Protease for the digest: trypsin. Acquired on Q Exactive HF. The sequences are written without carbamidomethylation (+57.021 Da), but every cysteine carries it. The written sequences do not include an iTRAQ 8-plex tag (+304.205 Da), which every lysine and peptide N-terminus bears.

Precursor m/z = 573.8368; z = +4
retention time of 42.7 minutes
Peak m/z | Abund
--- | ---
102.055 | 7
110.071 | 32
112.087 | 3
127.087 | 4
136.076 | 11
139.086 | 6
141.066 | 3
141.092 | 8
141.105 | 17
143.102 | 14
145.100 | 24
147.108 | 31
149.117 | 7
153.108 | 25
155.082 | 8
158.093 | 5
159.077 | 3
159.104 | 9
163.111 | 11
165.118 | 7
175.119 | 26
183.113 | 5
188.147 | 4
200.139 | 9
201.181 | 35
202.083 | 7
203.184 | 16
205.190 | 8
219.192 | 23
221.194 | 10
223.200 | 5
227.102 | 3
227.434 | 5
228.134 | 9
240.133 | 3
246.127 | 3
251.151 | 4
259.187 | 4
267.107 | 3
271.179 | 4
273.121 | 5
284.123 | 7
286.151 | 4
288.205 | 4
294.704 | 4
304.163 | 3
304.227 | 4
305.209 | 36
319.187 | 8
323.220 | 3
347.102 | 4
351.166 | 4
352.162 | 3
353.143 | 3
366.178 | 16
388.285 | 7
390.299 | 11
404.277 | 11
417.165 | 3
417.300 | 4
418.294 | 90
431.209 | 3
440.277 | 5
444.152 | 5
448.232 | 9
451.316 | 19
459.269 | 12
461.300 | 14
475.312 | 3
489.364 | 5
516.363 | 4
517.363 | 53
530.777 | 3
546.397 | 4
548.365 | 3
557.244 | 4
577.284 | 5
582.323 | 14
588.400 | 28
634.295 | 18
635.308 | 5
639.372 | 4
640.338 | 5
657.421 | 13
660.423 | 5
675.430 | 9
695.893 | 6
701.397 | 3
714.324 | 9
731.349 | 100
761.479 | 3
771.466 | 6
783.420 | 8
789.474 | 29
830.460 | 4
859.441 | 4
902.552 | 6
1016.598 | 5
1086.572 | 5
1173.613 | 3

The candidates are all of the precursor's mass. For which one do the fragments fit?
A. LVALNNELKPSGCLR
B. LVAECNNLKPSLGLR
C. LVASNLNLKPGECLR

Option: C; peptide: LVASNLNLKPGECLR. b and y ions with a match: 6 for A, 5 for B and 16 for C.

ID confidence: secure, 99%
Annotation: 102.055 E immonium; 112.087 R-NH3 immonium; 127.087 internal-PG-CO; 141.066 internal-AS-H2O; 155.082 internal-PG; 158.093 y1-NH3; 159.077 internal-AS; 175.119 y1; 200.139 internal-NL-CO; 202.083 internal-SN; 228.134 internal-NL; 271.179 y2-NH3; 284.123 internal-PGE; 288.205 y2; 305.209 tag ion; 347.102 internal-GEC; 366.178 y6 2+; 390.299 a1; 418.294 b1; 431.209 y3-NH3; 444.152 internal-PGEC; 448.232 y3; 489.364 a2; 517.363 b2; 577.284 y4; 582.323 y7 2+; 588.400 b3; 634.295 y5; 657.421 b4-H2O; 675.430 b4; 695.893 y9 2+; 714.324 y6-NH3; 731.349 y6; 761.479 a5; 771.466 b5-H2O; 789.474 b5; 902.552 b6; 1016.598 b7